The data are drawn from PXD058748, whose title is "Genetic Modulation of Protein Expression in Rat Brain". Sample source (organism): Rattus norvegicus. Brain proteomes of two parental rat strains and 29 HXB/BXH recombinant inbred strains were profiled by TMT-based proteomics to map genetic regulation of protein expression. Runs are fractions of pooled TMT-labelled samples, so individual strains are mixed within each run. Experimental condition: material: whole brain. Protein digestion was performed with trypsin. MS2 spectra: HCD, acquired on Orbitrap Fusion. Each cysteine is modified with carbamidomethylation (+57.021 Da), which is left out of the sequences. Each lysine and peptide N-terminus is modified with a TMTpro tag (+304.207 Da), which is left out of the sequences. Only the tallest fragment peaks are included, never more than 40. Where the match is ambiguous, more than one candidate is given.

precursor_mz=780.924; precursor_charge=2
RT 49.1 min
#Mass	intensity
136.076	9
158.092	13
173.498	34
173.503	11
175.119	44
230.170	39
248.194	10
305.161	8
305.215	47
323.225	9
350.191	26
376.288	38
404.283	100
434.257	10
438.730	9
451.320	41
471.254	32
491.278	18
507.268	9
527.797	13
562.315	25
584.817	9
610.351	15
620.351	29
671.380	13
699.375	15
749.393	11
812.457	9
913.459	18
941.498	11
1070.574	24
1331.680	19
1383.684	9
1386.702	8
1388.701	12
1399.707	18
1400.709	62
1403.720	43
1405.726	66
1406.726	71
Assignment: GEAHLELNAFR
Assignment confidence: confident, 99%
Other contenders: none
Mods: only the fixed ones
Molecular formula: C63[13C]7H110N18[15N]2O20
Calculated mass: 1559.8381 Da
Intensity explained: 33%
Precursor neutral mass: 1559.833 Da
Residues the ladder does not order: G1-E2, A9-F10
Fragment assignments: 175.119 (y1), 507.268 (y4), 620.351 (y5), 749.393 (y6), 1070.574 (y9), 491.278 (b2), 562.315 (b3), 699.375 (b4), 812.457 (b5), 941.498 (b6), 471.254 (b6²⁺), 527.797 (b7²⁺), 584.817 (b8²⁺), 158.092 (y1-NH3), 305.161 (y2-NH3), 671.380 (a4), 305.215 (intact tag)